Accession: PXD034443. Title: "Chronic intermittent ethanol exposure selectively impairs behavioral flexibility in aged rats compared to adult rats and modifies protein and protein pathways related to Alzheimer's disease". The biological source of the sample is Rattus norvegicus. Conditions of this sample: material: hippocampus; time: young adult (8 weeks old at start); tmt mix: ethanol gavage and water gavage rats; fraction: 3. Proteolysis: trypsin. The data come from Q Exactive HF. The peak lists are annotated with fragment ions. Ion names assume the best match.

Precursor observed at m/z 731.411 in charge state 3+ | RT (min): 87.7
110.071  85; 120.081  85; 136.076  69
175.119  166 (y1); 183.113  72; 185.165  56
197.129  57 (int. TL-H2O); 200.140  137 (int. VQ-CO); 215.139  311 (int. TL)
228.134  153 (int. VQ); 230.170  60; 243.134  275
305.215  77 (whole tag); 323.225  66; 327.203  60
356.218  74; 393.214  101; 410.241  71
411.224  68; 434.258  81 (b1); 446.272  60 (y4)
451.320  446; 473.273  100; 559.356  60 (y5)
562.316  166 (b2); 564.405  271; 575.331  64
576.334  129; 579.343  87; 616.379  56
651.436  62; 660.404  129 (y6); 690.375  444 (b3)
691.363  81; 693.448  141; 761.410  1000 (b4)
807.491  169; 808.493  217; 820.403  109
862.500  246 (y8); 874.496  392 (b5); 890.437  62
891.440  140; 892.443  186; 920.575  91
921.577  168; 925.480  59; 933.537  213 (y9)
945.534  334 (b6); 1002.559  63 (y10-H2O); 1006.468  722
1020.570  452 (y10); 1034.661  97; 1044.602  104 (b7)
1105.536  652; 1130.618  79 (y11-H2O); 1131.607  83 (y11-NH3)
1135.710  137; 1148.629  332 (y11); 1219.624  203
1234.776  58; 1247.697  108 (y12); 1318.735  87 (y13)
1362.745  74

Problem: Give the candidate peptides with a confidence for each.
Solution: {"[TMTpro]-EQQALAVQSATTTLSALR": "very strong"}

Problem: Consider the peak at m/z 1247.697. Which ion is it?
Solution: You are looking at y12 at m/z 1247.697, which corresponds to the last 12 residues (VQSATTTLSALR), charge 1+.

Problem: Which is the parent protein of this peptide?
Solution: E3 ubiquitin-protein ligase HERC2 (Herc2, A0A0G2JUC9), residues 123 to 140.

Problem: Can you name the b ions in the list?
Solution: b1, b2, b3, b4, b5, b6 and b7.

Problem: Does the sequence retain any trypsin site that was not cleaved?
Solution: Missed sites: 0.